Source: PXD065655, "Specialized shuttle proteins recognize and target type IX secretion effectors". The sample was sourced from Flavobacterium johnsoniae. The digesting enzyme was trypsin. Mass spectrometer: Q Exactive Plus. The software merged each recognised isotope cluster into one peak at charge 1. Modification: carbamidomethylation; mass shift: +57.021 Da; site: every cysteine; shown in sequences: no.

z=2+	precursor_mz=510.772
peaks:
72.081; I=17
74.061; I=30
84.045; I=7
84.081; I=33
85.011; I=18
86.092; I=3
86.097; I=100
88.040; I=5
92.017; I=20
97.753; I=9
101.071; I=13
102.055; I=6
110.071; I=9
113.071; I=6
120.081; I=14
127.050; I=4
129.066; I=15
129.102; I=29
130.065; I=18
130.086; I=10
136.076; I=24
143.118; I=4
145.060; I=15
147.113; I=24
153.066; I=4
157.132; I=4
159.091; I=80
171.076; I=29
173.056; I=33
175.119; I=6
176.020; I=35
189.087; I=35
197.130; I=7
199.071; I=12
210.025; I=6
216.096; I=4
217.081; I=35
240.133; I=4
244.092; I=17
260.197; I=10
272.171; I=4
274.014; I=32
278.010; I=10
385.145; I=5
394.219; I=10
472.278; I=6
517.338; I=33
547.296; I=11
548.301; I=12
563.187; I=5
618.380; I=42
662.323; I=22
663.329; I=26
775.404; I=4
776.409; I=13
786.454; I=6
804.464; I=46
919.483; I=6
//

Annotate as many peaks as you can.
147.113	y1
260.197	y2
517.338	y5
618.380	y6
804.464	y7
919.483	y8
217.081	b2
129.102	y1-H2O
130.086	y1-NH3
786.454	y7-H2O
394.219	y7-NH3^2
199.071	b2-H2O
385.145	b3-H2O
74.061	a1
189.087	a2
72.081	V immonium
84.081	K-NH3 immonium
86.097	L/I immonium
88.040	D immonium
159.091	W immonium

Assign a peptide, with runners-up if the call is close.
#1 TDWTGTVLK - near certain, 99%

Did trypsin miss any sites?
No, none.

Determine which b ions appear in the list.
b2.

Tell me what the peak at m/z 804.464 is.
The identity of the m/z 804.464 peak is y7: the last 7 residues (WTGTVLK), charge 1+.